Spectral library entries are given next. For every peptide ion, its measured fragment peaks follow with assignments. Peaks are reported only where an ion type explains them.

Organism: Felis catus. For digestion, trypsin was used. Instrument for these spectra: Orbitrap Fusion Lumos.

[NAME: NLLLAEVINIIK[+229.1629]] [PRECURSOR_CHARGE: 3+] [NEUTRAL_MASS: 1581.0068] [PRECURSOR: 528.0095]
"No.","MZ","RA","annotation"
"1","185.128","4","int(LA)"
"2","199.180","5","int(LL-CO)"
"3","200.139","39","a2+"
"4","201.087","5","int(AE)"
"5","201.123","2","int(EV-CO)"
"6","213.160","2","int(VI)"
"7","227.175","5","int(LL)"
"8","228.134","25","b2+"
"9","229.118","2","int(EV)"
"10","230.170","7","whole tag"
"11","298.213","3","int(LLA)"
"12","300.155","6","int(AEV)"
"13","313.223","3","a3+"
"14","314.171","6","int(LAE)"
"15","323.208","2","b3-H2O+"
"16","324.192","4","b3-NH3+"
"17","327.203","4","int(VIN)"
"18","341.218","26","b3+"
"19","376.276","73","y1+"
"20","413.239","6","int(LAEV)"
"21","427.255","5","int(LLAE)"
"22","437.276","2","b4-NH3+"
"23","454.302","6","b4+"
"24","489.359","100","y2+"
"25","508.314","3","b5-NH3+"
"26","525.339","5","b5+"
"27","602.443","21","y3+"
"28","637.354","7","b6-NH3+"
"29","654.381","12","b6+"
"30","699.459","6","y4-NH3+"
"31","716.485","30","y4+"
"32","725.453","2","a7+"
"33","736.422","5","b7-NH3+"
"34","753.449","11","b7+"
"35","812.544","3","y5-NH3+"
"36","829.569","10","y5+"
"37","849.508","2","b8-NH3+"
"38","866.534","3","b8+"
"39","928.635","2","y6+"
Estimated confidence: 0.99

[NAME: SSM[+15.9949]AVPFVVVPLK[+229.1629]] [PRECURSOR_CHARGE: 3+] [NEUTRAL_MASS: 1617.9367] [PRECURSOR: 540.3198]
"No.","MZ","RA","annotation"
"1","120.081","17","immonium F"
"2","230.170","37","whole tag"
"3","293.711","22","y3++"
"4","344.198","17","int(VPF)"
"5","376.276","59","y1+"
"6","393.144","9","b4+"
"7","464.217","9","a5+"
"8","489.360","26","y2+"
"9","492.214","14","b5+"
"10","586.413","100","y3+"
"11","714.435","14","y11-NH3++"
"12","736.332","12","b7+"
"13","835.401","15","b8+"
Estimated confidence: 0.99